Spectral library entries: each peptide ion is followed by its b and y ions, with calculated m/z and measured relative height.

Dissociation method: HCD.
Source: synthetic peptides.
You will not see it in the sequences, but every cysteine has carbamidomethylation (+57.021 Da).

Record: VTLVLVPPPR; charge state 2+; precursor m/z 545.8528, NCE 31
<pre>
175.119 ... 1 [y1]
201.123 ... 6 [b2]
272.172 ... 2 [y2]
283.176 ... 1 [y5²⁺]
314.207 ... 13 [b3]
369.224 ... 3 [y3]
413.276 ... 12 [b4]
466.277 ... 100 [y4]
526.360 ... 11 [b5]
565.346 ... 33 [y5]
625.428 ... 2 [b6]
678.430 ... 49 [y6]
777.498 ... 18 [y7]
890.582 ... 9 [y8]
991.630 ... 1 [y9]
</pre>

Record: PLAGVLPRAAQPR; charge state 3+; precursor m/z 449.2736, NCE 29
<pre>
175.119 ... 4 [y1]
211.144 ... 14 [b2]
282.181 ... 3 [b3]
398.233 ... 2 [y7²⁺]
454.775 ... 2 [y8²⁺]
504.309 ... 1 [y9²⁺]
532.820 ... 17 [y10²⁺]
542.305 ... 2 [y5]
568.338 ... 100 [y11²⁺]
624.880 ... 48 [y12²⁺]
</pre>

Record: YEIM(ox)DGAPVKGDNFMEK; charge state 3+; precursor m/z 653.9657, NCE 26
<pre>
147.113 ... 5 [y1]
276.155 ... 3 [y2]
293.113 ... 51 [b2]
406.197 ... 6 [b3]
407.196 ... 2 [y3]
484.729 ... 4 [y8²⁺]
553.233 ... 1 [b4]
582.790 ... 15 [y10²⁺]
618.308 ... 3 [y11²⁺]
646.819 ... 16 [y12²⁺]
668.307 ... 3 [y5]
704.332 ... 25 [y13²⁺]
777.850 ... 52 [y14²⁺]
783.334 ... 1 [y6]
796.318 ... 3 [b7]
834.392 ... 100 [y15²⁺]
840.356 ... 10 [y7]
898.913 ... 25 [y16²⁺]
968.451 ... 6 [y8]
1164.572 ... 8 [y10]
</pre>

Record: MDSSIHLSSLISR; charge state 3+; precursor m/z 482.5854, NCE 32
<pre>
175.119 ... 12 [y1]
247.075 ... 18 [b2]
262.151 ... 10 [y2]
334.107 ... 3 [b3]
336.145 ... 3 [b6²⁺]
375.235 ... 13 [y3]
421.139 ... 1 [b4]
436.203 ... 1 [b8²⁺]
456.767 ... 84 [y8²⁺]
488.319 ... 8 [y4]
513.309 ... 13 [y9²⁺]
556.825 ... 10 [y10²⁺]
575.351 ... 21 [y5]
600.341 ... 61 [y11²⁺]
636.319 ... 1 [b12²⁺]
657.854 ... 89 [y12²⁺]
662.383 ... 100 [y6]
671.282 ... 2 [b6]
775.467 ... 82 [y7]
912.526 ... 48 [y8]
1025.610 ... 4 [y9]
1112.642 ... 1 [y10]
</pre>

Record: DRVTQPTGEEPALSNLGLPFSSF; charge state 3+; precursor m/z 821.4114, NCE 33
<pre>
166.086 ... 82 [y1]
253.118 ... 59 [y2]
272.135 ... 5 [b2]
340.150 ... 16 [y3]
371.204 ... 7 [b3]
472.251 ... 12 [b4]
487.219 ... 6 [y4]
492.741 ... 6 [b9²⁺]
557.262 ... 11 [b10²⁺]
584.271 ... 100 [y5]
600.310 ... 86 [b5]
605.789 ... 11 [b11²⁺]
641.307 ... 21 [b12²⁺]
697.356 ... 7 [y6]
697.363 ... 7 [b6]
697.849 ... 14 [b13²⁺]
741.365 ... 9 [b14²⁺]
798.410 ... 26 [b7]
854.929 ... 20 [b16²⁺]
855.432 ... 24 [b8]
883.439 ... 18 [b17²⁺]
984.474 ... 28 [b9]
1113.517 ... 66 [b10]
1281.607 ... 17 [b12]
1394.691 ... 7 [b13]
</pre>